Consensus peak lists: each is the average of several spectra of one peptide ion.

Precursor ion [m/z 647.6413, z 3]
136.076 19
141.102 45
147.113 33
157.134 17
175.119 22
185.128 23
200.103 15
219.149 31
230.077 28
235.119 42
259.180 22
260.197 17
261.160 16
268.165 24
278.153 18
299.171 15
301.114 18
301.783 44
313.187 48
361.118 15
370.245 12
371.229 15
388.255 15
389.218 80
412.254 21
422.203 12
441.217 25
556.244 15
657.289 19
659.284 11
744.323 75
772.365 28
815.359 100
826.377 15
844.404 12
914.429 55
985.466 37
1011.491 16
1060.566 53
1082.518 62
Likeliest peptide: IAQVM[Oxidation]NDAPAVASTDYMK - almost certain, 99%
Elemental formula: C82H133N21O29S2; Monoisotopic mass: 1939.9019 Da; Backbone bonds with an ion: 13 of 17; From protein: Pyruvate dehydrogenase E1 component (aceE, P0AFG8); Position in protein: 789-806; Stretches of unproven order: I1-A2, M5-A8
Identified fragments:
136.076 19 immonium Y
141.102 45 n/a
147.113 33 y(1)
157.134 17 a(2)
175.119 22 n/a
185.128 23 b(2)
200.103 15 internal AQ
219.149 31 n/a
230.077 28 internal ND
235.119 42 n/a
259.180 22 n/a
260.197 17 n/a
261.160 16 n/a
268.165 24 internal PAV
278.153 18 y(2)
299.171 15 internal AQV
301.114 18 internal NDA
301.783 44 n/a
313.187 48 b(3)
361.118 15 n/a
370.245 12 n/a
371.229 15 n/a
388.255 15 n/a
389.218 80 n/a
412.254 21 b(4)
422.203 12 n/a
441.217 25 y(3)
556.244 15 y(4)
657.289 19 y(5)
659.284 11 n/a
744.323 75 y(6)
772.365 28 n/a
815.359 100 y(7)
826.377 15 n/a
844.404 12 n/a
914.429 55 y(8)
985.466 37 y(9)
1011.491 16 n/a
1060.566 53 n/a
1082.518 62 y(10)

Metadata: Organism: Escherichia coli. Fragmentation | HCD.